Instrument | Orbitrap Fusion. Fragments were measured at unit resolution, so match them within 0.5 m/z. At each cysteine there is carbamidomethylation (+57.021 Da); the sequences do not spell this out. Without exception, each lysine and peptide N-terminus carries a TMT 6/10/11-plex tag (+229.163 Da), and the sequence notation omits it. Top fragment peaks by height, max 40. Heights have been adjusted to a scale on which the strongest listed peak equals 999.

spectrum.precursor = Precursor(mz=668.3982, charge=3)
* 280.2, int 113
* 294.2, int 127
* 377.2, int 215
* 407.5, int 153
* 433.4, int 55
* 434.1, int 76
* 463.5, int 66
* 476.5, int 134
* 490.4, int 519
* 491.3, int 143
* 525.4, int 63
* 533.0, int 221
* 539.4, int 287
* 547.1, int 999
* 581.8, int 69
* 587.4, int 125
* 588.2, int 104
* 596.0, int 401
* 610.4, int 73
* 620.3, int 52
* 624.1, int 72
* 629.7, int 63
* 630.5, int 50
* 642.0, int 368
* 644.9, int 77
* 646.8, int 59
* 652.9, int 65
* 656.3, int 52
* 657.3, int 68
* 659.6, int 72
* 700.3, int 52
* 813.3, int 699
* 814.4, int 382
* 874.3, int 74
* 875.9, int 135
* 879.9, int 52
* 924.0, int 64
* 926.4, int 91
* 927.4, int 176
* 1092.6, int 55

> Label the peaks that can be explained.
294.2  b1++
377.2  b3-H3PO4++
407.5  y8++
434.1  b4-H3PO4++
490.4  b5-H3PO4++
539.4  b5++
547.1  b6-H3PO4++
587.4  b1
596.0  b6++
656.3  a2
813.3  y8
814.4  y8 isotope
926.4  y9
1092.6  b6-H3PO4

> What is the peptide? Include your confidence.
KPS(+79.97)LLIPQGSVVAR 0.99

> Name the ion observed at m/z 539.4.
Identity of m/z 539.4: b5++ - the first 5 residues (KPSLL), charge 2+.

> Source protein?
Leukocyte immunoglobulin-like receptor subfamily B member 5 (LILRB5, O75023), residues 223 to 236.

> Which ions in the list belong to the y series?
y8 and y9.